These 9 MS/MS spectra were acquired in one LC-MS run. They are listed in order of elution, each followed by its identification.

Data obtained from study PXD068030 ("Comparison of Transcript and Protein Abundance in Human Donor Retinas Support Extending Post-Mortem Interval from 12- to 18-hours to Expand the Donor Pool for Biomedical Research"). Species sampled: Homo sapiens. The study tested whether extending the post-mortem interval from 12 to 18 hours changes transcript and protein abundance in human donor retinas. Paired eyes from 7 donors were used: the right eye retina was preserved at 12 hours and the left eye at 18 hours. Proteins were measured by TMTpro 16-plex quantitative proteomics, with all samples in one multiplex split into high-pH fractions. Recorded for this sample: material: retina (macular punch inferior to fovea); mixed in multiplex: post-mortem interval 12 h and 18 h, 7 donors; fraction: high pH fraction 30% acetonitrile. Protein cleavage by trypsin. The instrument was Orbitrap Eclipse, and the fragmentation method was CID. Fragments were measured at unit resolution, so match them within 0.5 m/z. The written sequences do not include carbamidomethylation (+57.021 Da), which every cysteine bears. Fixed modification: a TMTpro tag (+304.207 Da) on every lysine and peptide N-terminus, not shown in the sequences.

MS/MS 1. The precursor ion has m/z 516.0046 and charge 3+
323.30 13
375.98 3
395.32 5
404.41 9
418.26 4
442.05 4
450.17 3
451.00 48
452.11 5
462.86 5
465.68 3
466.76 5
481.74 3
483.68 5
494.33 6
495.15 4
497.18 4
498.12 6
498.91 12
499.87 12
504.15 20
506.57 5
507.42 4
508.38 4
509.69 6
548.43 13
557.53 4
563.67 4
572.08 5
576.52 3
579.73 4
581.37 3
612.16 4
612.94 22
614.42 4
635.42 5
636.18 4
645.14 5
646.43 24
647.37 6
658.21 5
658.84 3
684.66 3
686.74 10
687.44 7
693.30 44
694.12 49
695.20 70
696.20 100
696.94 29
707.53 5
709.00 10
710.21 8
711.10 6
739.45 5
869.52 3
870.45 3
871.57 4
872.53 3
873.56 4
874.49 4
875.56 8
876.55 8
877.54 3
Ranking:
1. VLEPVRPK: 0.90
Theoretical neutral mass: 1544.9899 Da | Precursor mass error: +1.3 ppm | Protein: 2-aminoethanethiol dioxygenase (ADO, Q96SZ5) | Protein positions: 225-232 | Organism: Homo sapiens
Fragment matches:
548.43 → y2
451.00 → y5 2+
404.41 → b1
646.43 → b3
499.87 → b6 2+
647.37 → b3 isotope

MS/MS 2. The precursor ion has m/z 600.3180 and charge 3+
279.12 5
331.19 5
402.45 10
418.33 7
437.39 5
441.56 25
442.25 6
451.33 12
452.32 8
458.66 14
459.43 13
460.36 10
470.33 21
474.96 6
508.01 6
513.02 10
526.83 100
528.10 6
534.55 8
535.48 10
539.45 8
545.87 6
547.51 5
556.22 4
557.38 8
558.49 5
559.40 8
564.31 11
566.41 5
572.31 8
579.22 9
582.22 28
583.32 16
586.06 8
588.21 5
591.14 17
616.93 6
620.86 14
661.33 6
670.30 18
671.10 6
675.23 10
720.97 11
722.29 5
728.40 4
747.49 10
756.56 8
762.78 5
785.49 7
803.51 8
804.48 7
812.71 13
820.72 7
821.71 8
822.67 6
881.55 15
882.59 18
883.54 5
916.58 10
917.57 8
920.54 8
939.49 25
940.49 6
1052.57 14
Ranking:
1. M(+15.99)YLGYEYVTAIR: 0.99
Theoretical neutral mass: 1797.9296 Da | Precursor mass error: +1.4 ppm | Protein: Serotransferrin (TF, P02787) | Protein positions: 332-343 | Organism: Homo sapiens
Fragment matches:
559.40 → y5
722.29 → y6
508.01 → y8 2+
728.40 → b3
785.49 → b4
539.45 → b6 2+
620.86 → b7 2+
670.30 → b8 2+
720.97 → b9 2+
756.56 → b10 2+
442.25 → y4-H2O
747.49 → b10-H2O 2+

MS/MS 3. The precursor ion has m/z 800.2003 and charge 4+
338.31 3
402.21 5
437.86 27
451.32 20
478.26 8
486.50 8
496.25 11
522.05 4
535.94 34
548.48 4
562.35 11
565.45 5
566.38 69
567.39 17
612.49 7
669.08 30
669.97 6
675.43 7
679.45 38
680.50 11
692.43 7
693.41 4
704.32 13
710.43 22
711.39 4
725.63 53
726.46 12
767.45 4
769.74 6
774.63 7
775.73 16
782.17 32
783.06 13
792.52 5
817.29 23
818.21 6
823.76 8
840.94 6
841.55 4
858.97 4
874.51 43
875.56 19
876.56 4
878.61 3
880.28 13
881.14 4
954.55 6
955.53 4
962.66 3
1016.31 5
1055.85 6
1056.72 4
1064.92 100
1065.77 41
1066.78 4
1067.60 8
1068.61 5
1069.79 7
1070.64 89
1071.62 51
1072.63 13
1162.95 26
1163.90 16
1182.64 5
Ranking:
1. EQLQAPVPPDSVPSLQNMGLLLDK: 0.90
Theoretical neutral mass: 3196.7663 Da | Precursor mass error: +1.8 ppm | Protein: Pre-B-cell leukemia transcription factor-interacting protein 1 (PBXIP1, Q96AQ6) | Protein positions: 251-274 | Organism: Homo sapiens
Fragment matches:
451.32 → y1
566.38 → y2
679.45 → y3
792.52 → y4
962.66 → y6
817.29 → y12 2+
1016.31 → y16 2+
1064.92 → y17 2+
1162.95 → y19 2+
562.35 → b2
675.43 → b3
874.51 → b5
437.86 → b5 2+
1070.64 → b7
535.94 → b7 2+
954.55 → b6-NH3
567.39 → y2 isotope
680.50 → y3 isotope
955.53 → b6-NH3 isotope
1071.62 → b7 isotope

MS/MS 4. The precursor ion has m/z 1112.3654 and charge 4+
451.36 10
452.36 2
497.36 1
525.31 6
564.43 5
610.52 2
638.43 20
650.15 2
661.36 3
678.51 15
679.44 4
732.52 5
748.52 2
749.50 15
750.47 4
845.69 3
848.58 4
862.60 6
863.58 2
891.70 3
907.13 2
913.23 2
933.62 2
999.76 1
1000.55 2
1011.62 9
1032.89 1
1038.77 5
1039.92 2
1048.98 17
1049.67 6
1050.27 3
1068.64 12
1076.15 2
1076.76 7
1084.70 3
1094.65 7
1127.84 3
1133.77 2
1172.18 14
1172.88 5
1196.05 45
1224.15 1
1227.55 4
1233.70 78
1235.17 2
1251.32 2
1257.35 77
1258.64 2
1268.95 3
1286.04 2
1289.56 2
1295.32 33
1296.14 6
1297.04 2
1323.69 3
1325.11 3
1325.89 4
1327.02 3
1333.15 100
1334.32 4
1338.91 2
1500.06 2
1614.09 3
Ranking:
1. KKEPVGDDESVPENVLSFDDLTADALANLK: 0.99
Theoretical neutral mass: 4445.4324 Da | Precursor mass error: +0.0 ppm | Protein: Serine--tRNA ligase, cytoplasmic (SARS1, P49591) | Protein positions: 70-99 | Organism: Homo sapiens
Fragment matches:
451.36 → y1
564.43 → y2
678.51 → y3
749.50 → y4
862.60 → y5
933.62 → y6
1333.15 → y22 2+
891.70 → b8 2+
1048.98 → b11 2+
1614.09 → b21 2+
1172.18 → b24 3+
1196.05 → b25 3+
1233.70 → b26 3+
1257.35 → b27 3+
1295.32 → b28 3+
661.36 → y3-NH3
732.52 → y4-NH3
452.36 → y1 isotope
679.44 → y3 isotope
750.47 → y4 isotope
863.58 → y5 isotope

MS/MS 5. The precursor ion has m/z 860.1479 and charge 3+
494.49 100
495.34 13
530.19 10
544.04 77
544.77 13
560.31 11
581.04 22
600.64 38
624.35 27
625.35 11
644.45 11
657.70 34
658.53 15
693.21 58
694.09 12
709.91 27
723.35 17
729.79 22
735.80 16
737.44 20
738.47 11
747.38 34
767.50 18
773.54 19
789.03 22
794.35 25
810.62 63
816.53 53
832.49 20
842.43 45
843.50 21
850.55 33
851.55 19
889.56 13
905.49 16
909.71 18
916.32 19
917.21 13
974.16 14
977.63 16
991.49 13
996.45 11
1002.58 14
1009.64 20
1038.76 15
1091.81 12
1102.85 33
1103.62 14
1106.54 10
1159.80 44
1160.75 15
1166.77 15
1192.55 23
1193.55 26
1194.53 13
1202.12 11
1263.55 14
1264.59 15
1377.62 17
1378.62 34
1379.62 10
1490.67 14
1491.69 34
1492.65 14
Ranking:
1. LGDWLLGTPQKEEELEL: 0.90
Theoretical neutral mass: 2577.4187 Da | Precursor mass error: +1.2 ppm | Protein: Small integral membrane protein 40 (SMIM40, Q5STR5) | Protein positions: 63-79 | Organism: Homo sapiens
Fragment matches:
1193.55 → y7
709.91 → y9 2+
789.03 → y11 2+
889.56 → b5
1002.58 → b6
581.04 → b8 2+
693.21 → b10 2+
909.71 → b11 2+
974.16 → b12 2+
1038.76 → b13 2+
1102.85 → b14 2+
1159.80 → b15 2+
1194.53 → y7 isotope

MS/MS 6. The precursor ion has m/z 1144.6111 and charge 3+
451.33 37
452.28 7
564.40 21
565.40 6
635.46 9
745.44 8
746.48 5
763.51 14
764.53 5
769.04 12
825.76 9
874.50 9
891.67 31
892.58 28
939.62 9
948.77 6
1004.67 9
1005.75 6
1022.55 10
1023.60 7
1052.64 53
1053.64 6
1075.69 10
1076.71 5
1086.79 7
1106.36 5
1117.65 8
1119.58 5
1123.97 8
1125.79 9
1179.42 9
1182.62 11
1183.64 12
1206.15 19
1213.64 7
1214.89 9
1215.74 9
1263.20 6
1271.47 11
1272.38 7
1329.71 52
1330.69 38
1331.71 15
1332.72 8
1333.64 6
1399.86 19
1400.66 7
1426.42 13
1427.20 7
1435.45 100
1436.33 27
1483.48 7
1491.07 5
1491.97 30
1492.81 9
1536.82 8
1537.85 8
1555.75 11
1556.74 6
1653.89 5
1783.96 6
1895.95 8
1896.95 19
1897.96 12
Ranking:
1. VLLDNYCFPENLLGM(+15.99)QEAIQQAIK: 0.99
Theoretical neutral mass: 3430.8126 Da | Precursor mass error: -0.3 ppm | Protein: Retinol-binding protein 3 (RBP3, P10745) | Protein positions: 34-57 | Organism: Homo sapiens
Fragment matches:
451.33 → y1
564.40 → y2
635.46 → y3
763.51 → y4
891.67 → y5
1004.67 → y6
1075.69 → y7
1536.82 → y11
769.04 → y11 2+
825.76 → y12 2+
1125.79 → y17 2+
745.44 → b4
1022.55 → b6
1182.62 → b7
1329.71 → b8
1555.75 → b10
1895.95 → b13
948.77 → b13 2+
1179.42 → b17 2+
1214.89 → b18 2+
1271.47 → b19 2+
874.50 → y5-NH3
1537.85 → b10-H2O
452.28 → y1 isotope
565.40 → y2 isotope
764.53 → y4 isotope
1005.75 → y6 isotope
1023.60 → b6 isotope
1076.71 → y7 isotope
1330.69 → b8 isotope
1556.74 → b10 isotope

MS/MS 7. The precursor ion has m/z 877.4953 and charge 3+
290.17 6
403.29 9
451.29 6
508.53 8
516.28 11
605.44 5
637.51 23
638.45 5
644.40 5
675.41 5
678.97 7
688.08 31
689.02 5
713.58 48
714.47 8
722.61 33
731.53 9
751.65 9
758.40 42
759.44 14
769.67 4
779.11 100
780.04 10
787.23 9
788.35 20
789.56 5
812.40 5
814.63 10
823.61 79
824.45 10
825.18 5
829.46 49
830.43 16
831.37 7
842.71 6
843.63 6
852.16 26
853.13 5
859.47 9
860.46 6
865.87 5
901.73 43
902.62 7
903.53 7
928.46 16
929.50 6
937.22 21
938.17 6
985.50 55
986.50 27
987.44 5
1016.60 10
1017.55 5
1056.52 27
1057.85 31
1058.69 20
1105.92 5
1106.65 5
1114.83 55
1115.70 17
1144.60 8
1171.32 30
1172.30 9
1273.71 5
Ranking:
1. GTVLLDLQETSLAGVANQLLDR: 0.99
Theoretical neutral mass: 2629.4611 Da | Precursor mass error: +1.1 ppm | Protein: Band 3 anion transport protein (SLC4A1, P02730) | Protein positions: 117-138 | Organism: Homo sapiens
Fragment matches:
290.17 → y2
403.29 → y3
516.28 → y4
644.40 → y5
758.40 → y6
829.46 → y7
928.46 → y8
985.50 → y9
1056.52 → y10
675.41 → b4
903.53 → b6
1016.60 → b7
1144.60 → b8
1273.71 → b9
637.51 → b9 2+
688.08 → b10 2+
731.53 → b11 2+
823.61 → b13 2+
852.16 → b14 2+
901.73 → b15 2+
937.22 → b16 2+
1057.85 → b18 2+
1114.83 → b19 2+
1171.32 → b20 2+
812.40 → y7-NH3
722.61 → b11-H2O 2+
779.11 → b12-H2O 2+
814.63 → b13-H2O 2+
788.35 → b5 or b12 2+
759.44 → y6 isotope
830.43 → y7 isotope
929.50 → y8 isotope
986.50 → y9 isotope
1017.55 → b7 isotope

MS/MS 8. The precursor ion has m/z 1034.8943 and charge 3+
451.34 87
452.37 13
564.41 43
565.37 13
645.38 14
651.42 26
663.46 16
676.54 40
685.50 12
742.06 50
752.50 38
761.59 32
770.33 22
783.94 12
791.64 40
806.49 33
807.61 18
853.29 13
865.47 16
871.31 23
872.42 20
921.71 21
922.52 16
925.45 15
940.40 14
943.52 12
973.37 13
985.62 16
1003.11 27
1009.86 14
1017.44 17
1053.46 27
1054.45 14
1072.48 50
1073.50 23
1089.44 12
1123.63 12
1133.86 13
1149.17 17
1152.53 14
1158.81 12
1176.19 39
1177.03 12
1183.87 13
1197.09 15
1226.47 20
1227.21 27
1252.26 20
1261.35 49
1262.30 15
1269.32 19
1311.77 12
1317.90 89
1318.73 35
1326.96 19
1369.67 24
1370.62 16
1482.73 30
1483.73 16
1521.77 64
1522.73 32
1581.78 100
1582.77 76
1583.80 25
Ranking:
1. IFEACFPSILVPDAEEEVTSLK: 0.90
Theoretical neutral mass: 3101.6492 Da | Precursor mass error: +3.8 ppm | Protein: Aftiphilin (AFTPH, Q6ULP2) | Protein positions: 655-676 | Organism: Homo sapiens
Fragment matches:
451.34 → y1
564.41 → y2
651.42 → y3
752.50 → y4
1521.77 → y11
761.59 → y11 2+
1089.44 → y17 2+
925.45 → b5
1072.48 → b6
1369.67 → b9
685.50 → b9 2+
1482.73 → b10
742.06 → b10 2+
1581.78 → b11
791.64 → b11 2+
1176.19 → b18 2+
1226.47 → b19 2+
1326.96 → b21 2+
1317.90 → b21-H2O 2+
452.37 → y1 isotope
1073.50 → b6 isotope
1370.62 → b9 isotope
1483.73 → b10 isotope
1522.73 → y11 isotope
1582.77 → b11 isotope

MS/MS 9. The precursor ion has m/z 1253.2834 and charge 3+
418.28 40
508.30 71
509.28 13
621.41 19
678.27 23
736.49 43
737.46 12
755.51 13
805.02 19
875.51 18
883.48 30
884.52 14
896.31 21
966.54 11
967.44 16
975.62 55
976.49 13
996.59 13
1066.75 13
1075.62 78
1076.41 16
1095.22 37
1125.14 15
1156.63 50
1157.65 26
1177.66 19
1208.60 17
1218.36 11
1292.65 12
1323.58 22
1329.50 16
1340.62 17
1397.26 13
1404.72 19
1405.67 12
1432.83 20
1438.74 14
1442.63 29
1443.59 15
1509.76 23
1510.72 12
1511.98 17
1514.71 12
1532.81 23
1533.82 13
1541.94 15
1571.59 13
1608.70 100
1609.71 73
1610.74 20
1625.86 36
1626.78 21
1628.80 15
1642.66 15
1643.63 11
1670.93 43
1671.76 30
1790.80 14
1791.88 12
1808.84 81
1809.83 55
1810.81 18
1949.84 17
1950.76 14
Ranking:
1. IPDTGEYQDWVSICQQETFCLFDIGK: 0.99
Theoretical neutral mass: 3756.8301 Da | Precursor mass error: -0.5 ppm | Protein: Interphotoreceptor matrix proteoglycan 1 (IMPG1, Q17R60) | Protein positions: 117-142 | Organism: Homo sapiens
Fragment matches:
508.30 → y2
621.41 → y3
736.49 → y4
883.48 → y5
996.59 → y6
1156.63 → y7
1404.72 → y9
1949.84 → y13
975.62 → y13 2+
1075.62 → y15 2+
1125.14 → y16 2+
1218.36 → y17 2+
1514.71 → y22 2+
1670.93 → y25 2+
418.28 → b1
1208.60 → b8
1323.58 → b9
1509.76 → b10
755.51 → b10 2+
1608.70 → b11
805.02 → b11 2+
1808.84 → b13
1177.66 → b17 2+
1511.98 → b22 2+
1625.86 → b24 2+
966.54 → y13-H2O 2+
1292.65 → b19-H2O 2+
509.28 → y2 isotope
737.46 → y4 isotope
884.52 → y5 isotope
1157.65 → y7 isotope
1405.67 → y9 isotope
1510.72 → b10 isotope
1609.71 → b11 isotope
1809.83 → b13 isotope
1950.76 → y13 isotope